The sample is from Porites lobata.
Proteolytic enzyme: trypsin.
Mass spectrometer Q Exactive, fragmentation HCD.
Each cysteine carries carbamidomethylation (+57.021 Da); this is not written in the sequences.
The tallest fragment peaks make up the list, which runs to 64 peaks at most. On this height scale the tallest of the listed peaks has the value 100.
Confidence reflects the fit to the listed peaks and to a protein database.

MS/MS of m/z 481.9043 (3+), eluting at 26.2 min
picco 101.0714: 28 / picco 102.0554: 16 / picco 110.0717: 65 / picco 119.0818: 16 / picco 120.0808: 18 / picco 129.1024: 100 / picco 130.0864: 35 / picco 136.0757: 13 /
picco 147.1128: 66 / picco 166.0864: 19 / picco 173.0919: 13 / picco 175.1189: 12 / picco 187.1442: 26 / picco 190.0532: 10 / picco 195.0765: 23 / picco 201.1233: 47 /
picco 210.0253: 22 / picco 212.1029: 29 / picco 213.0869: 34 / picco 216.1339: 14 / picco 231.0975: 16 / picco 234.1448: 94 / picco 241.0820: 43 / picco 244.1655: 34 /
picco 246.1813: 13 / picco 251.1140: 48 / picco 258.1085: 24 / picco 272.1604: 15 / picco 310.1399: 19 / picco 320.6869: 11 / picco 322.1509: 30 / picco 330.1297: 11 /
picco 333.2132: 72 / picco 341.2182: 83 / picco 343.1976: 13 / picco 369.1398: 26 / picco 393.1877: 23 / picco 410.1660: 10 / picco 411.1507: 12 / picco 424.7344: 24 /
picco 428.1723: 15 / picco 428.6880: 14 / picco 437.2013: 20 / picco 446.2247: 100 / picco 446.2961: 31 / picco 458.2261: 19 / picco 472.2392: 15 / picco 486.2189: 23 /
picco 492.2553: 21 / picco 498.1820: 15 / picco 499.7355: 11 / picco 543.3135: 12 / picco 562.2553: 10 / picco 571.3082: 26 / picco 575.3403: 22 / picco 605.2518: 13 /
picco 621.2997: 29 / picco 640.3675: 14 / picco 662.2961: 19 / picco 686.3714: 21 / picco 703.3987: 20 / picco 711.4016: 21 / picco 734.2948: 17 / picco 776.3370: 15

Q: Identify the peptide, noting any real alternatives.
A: IKDDVPNTDPDSK
Certainty: 0.99

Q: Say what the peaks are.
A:
- 129.10: y1-H2O
- 130.09: y1-NH3
- 147.11: y1
- 166.09: y3-H2O^2
- 216.13: y2-H2O
- 234.14: y2
- 330.13: internal DDV
- 428.69: y8-NH3^2
- 437.20: y8^2
- 446.22: y4
- 458.23: internal KDDV
- 472.24: b4
- 543.31: a5
- 571.31: b5
- 662.30: y6
- 776.34: y7